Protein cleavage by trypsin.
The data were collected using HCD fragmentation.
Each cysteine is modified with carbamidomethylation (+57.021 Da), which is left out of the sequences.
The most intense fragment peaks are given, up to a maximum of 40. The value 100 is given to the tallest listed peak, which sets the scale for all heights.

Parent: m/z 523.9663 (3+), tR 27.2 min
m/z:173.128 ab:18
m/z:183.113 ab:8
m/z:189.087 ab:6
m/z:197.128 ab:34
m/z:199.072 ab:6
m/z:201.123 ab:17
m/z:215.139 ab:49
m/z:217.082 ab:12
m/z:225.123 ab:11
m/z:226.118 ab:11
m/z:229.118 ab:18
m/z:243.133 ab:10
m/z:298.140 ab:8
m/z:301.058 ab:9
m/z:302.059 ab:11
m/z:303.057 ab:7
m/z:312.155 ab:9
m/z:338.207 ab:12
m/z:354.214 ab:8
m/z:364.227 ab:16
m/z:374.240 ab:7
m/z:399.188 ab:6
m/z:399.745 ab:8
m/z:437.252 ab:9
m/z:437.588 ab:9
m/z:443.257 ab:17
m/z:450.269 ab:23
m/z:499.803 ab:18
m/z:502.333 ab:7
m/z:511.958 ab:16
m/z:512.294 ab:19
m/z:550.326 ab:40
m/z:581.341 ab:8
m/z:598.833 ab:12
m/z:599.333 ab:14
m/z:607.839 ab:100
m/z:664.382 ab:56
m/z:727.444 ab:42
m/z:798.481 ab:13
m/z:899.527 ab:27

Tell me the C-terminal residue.
That is lysine (K).

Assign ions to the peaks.
| m/z | ion |
|---|---|
| 374.240 | y3 +NLK |
| 502.333 | y4 +K |
| 727.444 | y6 +PQ |
| 364.227 | y6²⁺ |
| 798.481 | y7 +A |
| 399.745 | y7²⁺ |
| 899.527 | y8 +T |
| 450.269 | y8²⁺ |
| 499.803 | y9²⁺ +V |
| 550.326 | y10²⁺ +T |
| 607.839 | y11²⁺ +D |
| 664.382 | y12²⁺ +L |
| 443.257 | y12³⁺ |
| 243.133 | b2 +EL |
| 598.833 | b11²⁺ |
| 225.123 | b2-H2O |
| 338.207 | b3-H2O |
| 215.139 | a2 |
| 173.128 | int(TV-CO) |
| 183.113 | int(TV-H2O) |
| 189.087 | int(DT-CO) |
| 199.072 | int(DT-H2O) |
| 201.123 | int(TV) |
| 217.082 | int(DT) |
| 226.118 | int(PQ) |
| 229.118 | int(LD) |
| 354.214 | int(PQK) |
| 581.341 | int(PQKNL) |
| 599.333 | b11²⁺+i |

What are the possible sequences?
ELLDTVTAPQKNLK
Probability correct: 99%